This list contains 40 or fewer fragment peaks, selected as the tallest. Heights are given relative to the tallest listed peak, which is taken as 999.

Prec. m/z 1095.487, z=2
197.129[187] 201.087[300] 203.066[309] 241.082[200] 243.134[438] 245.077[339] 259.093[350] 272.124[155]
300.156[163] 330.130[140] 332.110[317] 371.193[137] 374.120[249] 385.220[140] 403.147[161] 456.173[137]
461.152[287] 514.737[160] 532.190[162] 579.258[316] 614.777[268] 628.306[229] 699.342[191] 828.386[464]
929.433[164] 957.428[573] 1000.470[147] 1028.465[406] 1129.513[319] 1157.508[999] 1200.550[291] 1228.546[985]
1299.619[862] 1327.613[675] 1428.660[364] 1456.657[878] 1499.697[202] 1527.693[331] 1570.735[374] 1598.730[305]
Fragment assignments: 201.087: internal EA, 203.066: internal SD, 241.082: internal EE-H2O, 243.134: y(2)-H2O, 245.077: internal DE, 259.093: internal EE, 272.124: internal AEA, 300.156: internal EAV, 330.130: internal EAE, 332.110: internal SDE, 371.193: internal AEAV, 374.120: internal DEE, 385.220: b(3), 403.147: internal ASDE, 461.152: internal SDEE, 579.258: b(10)++, 614.777: b(11)++, 628.306: b(5), 699.342: b(6), 828.386: b(7), 929.433: a(8), 957.428: b(8), 1000.470: a(9), 1028.465: b(9), 1129.513: a(10), 1157.508: b(10), 1200.550: a(11), 1228.546: b(11), 1299.619: a(12), 1327.613: b(12), 1428.660: a(13), 1456.657: b(13), 1499.697: a(14), 1527.693: b(14), 1570.735: a(15), 1598.730: b(15)
First choice: LRDNEAEEAEAVEAASDEEI
Confidence in the match: 0.99
Monoisotopic mass: 2188.9608 Da; Protein match: DNA-directed RNA polymerase subunit beta' (rpoC, Q8KG14); Residues the ladder does not order: L1-D3, N4-E5, S16-I20

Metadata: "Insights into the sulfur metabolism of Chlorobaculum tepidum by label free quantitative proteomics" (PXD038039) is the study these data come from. Organism of origin: Chlorobaculum tepidum TLS. Sample conditions: material: extracellular sulfur globules; time: 40 hours post incubation. Protein cleavage by trypsin. Fragmentation was carried out by HCD.